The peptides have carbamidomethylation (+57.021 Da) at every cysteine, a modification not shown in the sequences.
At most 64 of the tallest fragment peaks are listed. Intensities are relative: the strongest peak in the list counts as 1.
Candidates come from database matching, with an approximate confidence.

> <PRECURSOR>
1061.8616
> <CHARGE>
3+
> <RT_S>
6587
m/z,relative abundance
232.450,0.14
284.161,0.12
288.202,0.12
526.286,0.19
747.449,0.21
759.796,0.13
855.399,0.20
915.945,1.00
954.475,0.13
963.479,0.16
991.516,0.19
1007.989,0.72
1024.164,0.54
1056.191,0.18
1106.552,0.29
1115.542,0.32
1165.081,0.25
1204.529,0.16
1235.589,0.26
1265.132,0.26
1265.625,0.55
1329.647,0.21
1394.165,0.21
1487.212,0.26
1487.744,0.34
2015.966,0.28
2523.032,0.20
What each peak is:
ion	m/z
int PSV	284.16
y2	288.20
b5	526.29
y6	747.45
b8	855.40
y16²⁺	915.95
b9	954.48
y8	991.52
y18²⁺	1007.99
y28³⁺	1024.16
parent-NH3³⁺	1056.19
y9	1106.55
y20²⁺	1115.54
y21²⁺	1165.08
y10	1235.59
y23²⁺	1265.13
y23²⁺ 13C	1265.63
y24²⁺	1329.65
y25²⁺	1394.17
y27²⁺	1487.21
Peptide matches:
1. LPSVEEAEVSKPSPPASKDEDEDFQAILR	fairly confident
PTMs: none; Chemical formula: C138H219N35O51; Calculated monoisotopic mass: 3182.5619 Da; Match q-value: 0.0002; From protein: Ladinin-1 (Lad1, P57016); Residues: 60-88

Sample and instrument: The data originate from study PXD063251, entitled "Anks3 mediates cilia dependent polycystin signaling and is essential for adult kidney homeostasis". The specimen is from Mus musculus. Sample conditions: strain: Pkd1 flox/flox; Pax8rtTA; TetOCre; material: primary kidney cell culture; extract: anti-Anks3 immunoprecipitate, 75 kDa gel band. The protein sample was treated with trypsin for digestion. Run on Q Exactive Plus.